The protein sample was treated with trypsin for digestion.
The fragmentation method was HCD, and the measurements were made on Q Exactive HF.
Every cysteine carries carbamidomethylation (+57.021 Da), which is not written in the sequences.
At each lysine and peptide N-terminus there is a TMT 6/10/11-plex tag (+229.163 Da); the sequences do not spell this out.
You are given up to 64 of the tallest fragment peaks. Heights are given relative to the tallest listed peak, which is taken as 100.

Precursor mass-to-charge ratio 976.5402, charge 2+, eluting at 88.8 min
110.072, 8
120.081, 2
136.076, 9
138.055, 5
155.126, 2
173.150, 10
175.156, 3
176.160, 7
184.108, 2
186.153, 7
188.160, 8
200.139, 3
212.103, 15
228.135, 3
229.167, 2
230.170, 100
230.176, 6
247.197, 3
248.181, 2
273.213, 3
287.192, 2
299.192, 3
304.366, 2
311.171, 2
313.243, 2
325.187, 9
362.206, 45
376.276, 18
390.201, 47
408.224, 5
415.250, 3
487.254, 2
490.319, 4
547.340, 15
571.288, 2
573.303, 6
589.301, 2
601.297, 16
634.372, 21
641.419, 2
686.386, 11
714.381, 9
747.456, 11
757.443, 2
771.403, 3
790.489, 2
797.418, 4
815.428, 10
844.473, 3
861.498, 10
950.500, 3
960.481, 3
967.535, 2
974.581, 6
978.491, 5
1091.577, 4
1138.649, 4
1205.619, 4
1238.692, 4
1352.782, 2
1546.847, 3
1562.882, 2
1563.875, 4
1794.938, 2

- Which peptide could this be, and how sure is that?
  1. CPNLTYLNLSGNK (99%)

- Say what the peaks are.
  136.076 (immonium Y), 184.108 (int. PN-CO), 200.139 (int. NL-CO), 212.103 (int. PN), 228.135 (int. NL), 230.170 (cleaved tag), 325.187 (int. PNL), 362.206 (a_1+), 376.276 (y_1+), 390.201 (b_1+), 487.254 (b_2+), 490.319 (y_2+), 547.340 (y_3+), 573.303 (a_3+), 589.301 (int. PNLTY), 601.297 (b_3+), 634.372 (y_4+), 686.386 (a_4+), 714.381 (b_4+), 747.456 (y_5+), 797.418 (b_5-H2O+), 815.428 (b_5+), 844.473 (y_6-NH3+), 861.498 (y_6+), 950.500 (a_6+), 960.481 (b_6-H2O+), 967.535 (parent-H2O++), 974.581 (y_7+), 978.491 (b_6+), 1091.577 (b_7+), 1205.619 (b_8+), 1238.692 (y_9+), 1562.882 (y_12+)